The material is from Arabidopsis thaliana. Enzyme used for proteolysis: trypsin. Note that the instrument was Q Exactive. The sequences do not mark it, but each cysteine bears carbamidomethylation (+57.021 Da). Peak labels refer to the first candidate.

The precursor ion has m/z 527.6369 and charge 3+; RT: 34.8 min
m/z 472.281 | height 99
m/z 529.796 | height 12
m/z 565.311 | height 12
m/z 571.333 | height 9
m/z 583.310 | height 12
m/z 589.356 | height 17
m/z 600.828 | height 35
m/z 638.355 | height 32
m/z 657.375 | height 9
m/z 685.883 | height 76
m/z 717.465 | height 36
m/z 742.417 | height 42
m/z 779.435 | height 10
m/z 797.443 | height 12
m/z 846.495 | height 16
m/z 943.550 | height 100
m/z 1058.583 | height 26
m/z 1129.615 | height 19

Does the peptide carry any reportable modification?
Modifications to report: none.

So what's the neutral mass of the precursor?
Result 1579.889 Da; calc: (m/z − 1.00728) × 3.

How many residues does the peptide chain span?
15 amino acid residues.

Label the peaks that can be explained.
y8(2+) 472.281, y9(2+) 529.796, y10(2+) 565.311, internal-PEKLD 583.310, y5 589.356, y11(2+) 600.828, b7 638.355, y12(2+) 657.375, y13(2+) 685.883, y14(2+) 742.417, y7 846.495, y8 943.550, y9 1058.583, y10 1129.615

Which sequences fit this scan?
PLGLAADPEKLDTLK
Confidence: firm
Other possibilities: none in contention

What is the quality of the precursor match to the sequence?
A theoretical m/z of 527.6347 puts the error at +4.3 ppm.

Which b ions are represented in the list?
b7.

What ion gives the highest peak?
At m/z 943.550: y8, corresponding to the last 8 residues (PEKLDTLK), charge 1+.

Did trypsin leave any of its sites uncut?
1: after K10.